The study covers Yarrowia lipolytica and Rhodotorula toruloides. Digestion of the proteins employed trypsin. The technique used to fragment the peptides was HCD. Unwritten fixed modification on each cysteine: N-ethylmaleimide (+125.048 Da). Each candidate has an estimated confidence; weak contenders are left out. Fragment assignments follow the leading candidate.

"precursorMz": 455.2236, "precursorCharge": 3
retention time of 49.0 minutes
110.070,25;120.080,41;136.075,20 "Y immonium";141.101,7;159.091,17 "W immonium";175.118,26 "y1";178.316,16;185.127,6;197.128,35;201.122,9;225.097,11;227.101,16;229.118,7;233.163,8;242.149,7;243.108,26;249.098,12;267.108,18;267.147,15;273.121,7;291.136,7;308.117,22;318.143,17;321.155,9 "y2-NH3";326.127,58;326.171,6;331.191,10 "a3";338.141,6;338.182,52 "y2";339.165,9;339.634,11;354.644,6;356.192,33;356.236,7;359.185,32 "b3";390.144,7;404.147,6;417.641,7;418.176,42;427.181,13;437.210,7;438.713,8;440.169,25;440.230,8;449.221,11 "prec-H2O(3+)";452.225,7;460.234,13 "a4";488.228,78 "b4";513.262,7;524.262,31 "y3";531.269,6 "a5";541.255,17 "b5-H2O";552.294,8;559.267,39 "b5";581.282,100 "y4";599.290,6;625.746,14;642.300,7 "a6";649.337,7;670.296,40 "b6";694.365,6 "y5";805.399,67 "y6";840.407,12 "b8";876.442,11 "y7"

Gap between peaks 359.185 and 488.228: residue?
It works out to 129.043, which fits glutamate (E) (residue mass 129.043).

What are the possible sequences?
RAMEAE(-h2o)LGWYR
Est. probability: 90%

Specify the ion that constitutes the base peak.
m/z 581.282, ion y4, the last 4 residues (GWYR), charge 1+.

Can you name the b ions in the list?
b3, b4, b5, b6 and b8.

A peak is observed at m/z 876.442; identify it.
m/z 876.442 = y7; the last 7 residues (AELGWYR), charge 1+.

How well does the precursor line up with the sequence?
Using the theoretical m/z of 455.2240, one obtains an error of -1.0 ppm.